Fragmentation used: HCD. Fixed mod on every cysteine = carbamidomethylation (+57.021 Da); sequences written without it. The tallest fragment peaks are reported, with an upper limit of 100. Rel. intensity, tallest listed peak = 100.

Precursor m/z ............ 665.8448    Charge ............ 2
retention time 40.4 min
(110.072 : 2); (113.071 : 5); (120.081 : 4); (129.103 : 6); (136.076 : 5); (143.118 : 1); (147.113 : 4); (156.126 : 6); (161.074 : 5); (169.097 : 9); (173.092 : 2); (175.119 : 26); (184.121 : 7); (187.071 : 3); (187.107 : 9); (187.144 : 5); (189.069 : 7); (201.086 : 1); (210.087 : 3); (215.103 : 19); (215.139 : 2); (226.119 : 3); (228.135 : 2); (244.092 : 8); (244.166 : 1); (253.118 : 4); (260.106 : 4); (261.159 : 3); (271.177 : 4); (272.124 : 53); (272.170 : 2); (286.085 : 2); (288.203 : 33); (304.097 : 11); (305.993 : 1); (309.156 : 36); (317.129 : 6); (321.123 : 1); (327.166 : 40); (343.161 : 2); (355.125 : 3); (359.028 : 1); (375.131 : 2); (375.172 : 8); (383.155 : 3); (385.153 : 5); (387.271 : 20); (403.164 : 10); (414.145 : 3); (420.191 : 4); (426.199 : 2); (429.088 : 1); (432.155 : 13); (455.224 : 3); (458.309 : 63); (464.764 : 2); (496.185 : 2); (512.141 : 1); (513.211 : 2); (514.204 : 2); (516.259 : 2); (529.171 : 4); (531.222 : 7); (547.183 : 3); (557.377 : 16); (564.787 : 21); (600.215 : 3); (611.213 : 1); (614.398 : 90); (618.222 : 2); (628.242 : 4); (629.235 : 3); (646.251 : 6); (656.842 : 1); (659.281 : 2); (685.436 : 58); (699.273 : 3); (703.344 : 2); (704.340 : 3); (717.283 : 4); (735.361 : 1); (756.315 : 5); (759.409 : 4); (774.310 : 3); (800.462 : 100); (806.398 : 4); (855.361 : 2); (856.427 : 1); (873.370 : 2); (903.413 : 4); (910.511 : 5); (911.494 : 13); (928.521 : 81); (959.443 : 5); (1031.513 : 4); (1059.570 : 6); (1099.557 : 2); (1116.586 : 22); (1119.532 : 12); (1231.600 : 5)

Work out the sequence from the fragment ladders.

The precursor ion (m/z 665.8448, charge 2+) has a neutral mass of 1329.675 Da.

The y series goes from the C-terminus, and its starting value is water plus a proton (19.018):
y1 175.119: +156.101 = R
y2 288.203: +113.084 = L/I
y3 387.271: +99.068 = V
y4 458.309: +71.038 = A
y5 557.377: +99.068 = V
y6 614.398: +57.021 = G
y7 685.436: +71.038 = A
y8 800.462: +115.026 = D
y9 928.521: +128.059 = Q
y10 1059.570: +131.049 = M
y11 1116.586: +57.016 = G
y12 1231.600: +115.014 = D
End of the y ladder to MH+: 99.08 = V

b ladder, starting at 1.007 for a proton, read from the N-terminus:
b2 215.103: +214.096 = a gap (could be D + V, in either order)
b3 272.124: +57.021 = G
b4 403.164: +131.040 = M
b5 531.222: +128.058 = Q
b6 646.251: +115.029 = D
b7 717.283: +71.032 = A
b8 774.310: +57.027 = G
b9 873.370: +99.060 = V

For the matched peptide, VDGMQDAGVAVLR, the calculated mass is 1329.671 Da. Telling L from I takes more than these masses.

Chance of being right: 0.99
Interpreted peaks:
ion	m/z
y(1)	175.119
y(2)	288.203
y(3)	387.271
y(4)	458.309
y(5)	557.377
y(6)	614.398
y(7)	685.436
y(8)	800.462
y(9)	928.521
y(9)++	464.764
y(10)	1059.570
y(11)	1116.586
y(12)	1231.600
b(2)	215.103
b(3)	272.124
b(4)	403.164
b(5)	531.222
b(6)	646.251
b(7)	717.283
b(8)	774.310
b(9)	873.370
y(2)-NH3	271.177
y(9)-H2O	910.511
y(9)-NH3	911.494
y(11)-NH3	1099.557
b(4)-H2O	385.153
b(5)-H2O	513.211
b(6)-H2O	628.242
b(7)-H2O	699.273
b(9)-H2O	855.361
a(2)	187.107
a(4)	375.172
parent-H2O++	656.842
int GM-CO	161.074
int DA	187.071
int GM	189.069
int AGV	228.135
int QD	244.092
int MQ	260.106
int DGM	304.097
int GMQ	317.129
int DAGV	343.161
int MQD	375.131
int DGMQ	432.155